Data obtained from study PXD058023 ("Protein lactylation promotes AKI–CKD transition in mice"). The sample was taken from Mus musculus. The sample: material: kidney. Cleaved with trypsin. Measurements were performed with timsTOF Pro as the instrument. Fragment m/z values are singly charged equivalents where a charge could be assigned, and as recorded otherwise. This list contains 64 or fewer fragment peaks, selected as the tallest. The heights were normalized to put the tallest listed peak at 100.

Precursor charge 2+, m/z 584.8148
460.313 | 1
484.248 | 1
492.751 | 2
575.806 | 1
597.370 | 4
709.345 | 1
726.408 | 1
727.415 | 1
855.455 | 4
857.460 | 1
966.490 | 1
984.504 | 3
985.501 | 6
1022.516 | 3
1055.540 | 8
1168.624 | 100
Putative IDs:
#1 LAEEEHK[hydroxyisobutyryl]VK, 90%
Share of listed intensity explained: 93%; Protein: Peptidyl-prolyl cis-trans isomerase FKBP4 (Fkbp4, P30416); Taxon: Mus musculus; Neutral mass: 1167.615 Da
Ion assignments: 460.31 (y3 +K[hydroxyisobutyryl]VK), 597.37 (y4 +H), 726.41 (y5 +E), 855.46 (y6 +E), 984.50 (y7 +E), 492.75 (y7^2), 1055.54 (y8 +A), 1022.52 (b8), 966.49 (y7-H2O), 484.25 (y7-NH3^2), 575.81 (precursor-H2O^2), 1168.62 (precursor)